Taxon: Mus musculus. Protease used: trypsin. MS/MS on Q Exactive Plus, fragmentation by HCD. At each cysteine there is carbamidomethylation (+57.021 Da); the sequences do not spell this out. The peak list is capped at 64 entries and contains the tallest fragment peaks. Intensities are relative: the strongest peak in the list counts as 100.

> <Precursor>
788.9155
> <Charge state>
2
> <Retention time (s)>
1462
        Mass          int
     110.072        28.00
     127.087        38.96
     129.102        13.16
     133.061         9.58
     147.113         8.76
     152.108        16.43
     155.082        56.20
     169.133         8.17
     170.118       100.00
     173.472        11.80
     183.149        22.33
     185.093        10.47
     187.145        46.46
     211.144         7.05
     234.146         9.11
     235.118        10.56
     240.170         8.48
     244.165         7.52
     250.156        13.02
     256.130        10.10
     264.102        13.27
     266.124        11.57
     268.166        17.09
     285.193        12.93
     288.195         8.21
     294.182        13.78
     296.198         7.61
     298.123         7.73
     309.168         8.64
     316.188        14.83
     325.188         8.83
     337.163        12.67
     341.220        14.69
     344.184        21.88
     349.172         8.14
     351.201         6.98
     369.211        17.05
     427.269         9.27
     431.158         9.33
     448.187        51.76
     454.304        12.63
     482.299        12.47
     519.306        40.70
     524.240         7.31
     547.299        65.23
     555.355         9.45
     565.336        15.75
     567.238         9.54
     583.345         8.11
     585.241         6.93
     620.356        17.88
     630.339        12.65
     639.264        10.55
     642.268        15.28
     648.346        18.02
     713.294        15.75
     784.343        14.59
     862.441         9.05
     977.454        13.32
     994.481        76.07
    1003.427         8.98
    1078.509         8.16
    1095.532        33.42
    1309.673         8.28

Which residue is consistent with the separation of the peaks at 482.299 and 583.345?
The spacing of 101.046 matches threonine (T), whose residue mass is 101.048.

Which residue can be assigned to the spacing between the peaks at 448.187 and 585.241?
The difference is 137.054, which corresponds to histidine (H), residue mass 137.059.

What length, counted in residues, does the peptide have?
A total of 15 residues.

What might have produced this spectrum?
GPLK(hib)TPIAAGHPSMN
Assignment confidence: 90%
Other candidates: none found

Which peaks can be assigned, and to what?
| m/z | ion |
|---|---|
| 994.481 | y10 |
| 547.299 | PIAAGH internal |
| 155.082 | b2 |
| 448.187 | y4 |
| 127.087 | a2 |
| 1095.532 | y11 |
| 110.072 | Imm-H |
| 183.149 | PL-CO internal |
| 268.166 | b3 |
| 565.336 | b5-H2O |
| 642.268 | y6 |
| 316.188 | K(hib)T internal |
| 784.343 | y8 |
| 977.454 | y10-NH3 |
| 264.102 | y2 |
| 250.156 | b3-H2O |
| 337.163 | AAGH internal |
| 454.304 | a4 |
| 482.299 | b4 |
| 266.124 | AGH internal |
| 235.118 | HP internal |
| 185.093 | PS internal |
| 133.061 | y1 |
| 567.238 | y5-H2O |
| 555.355 | a5 |
| 431.158 | y4-NH3 |
| 240.170 | a3 |
| 1078.509 | y11-NH3 |
| 583.345 | b5 |
| 211.144 | PL internal |
| 585.241 | y5 |

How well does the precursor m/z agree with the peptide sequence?
Since the calculated m/z is 788.9112, the error works out to +5.4 ppm.

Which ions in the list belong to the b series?
b2, b3, b4 and b5.

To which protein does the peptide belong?
Isocitrate dehydrogenase [NAD] subunit alpha, mitochondrial (Idh3a, Q9D6R2), residues 97 to 111.

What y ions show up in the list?
y1, y2, y4, y5, y6, y8, y10 and y11.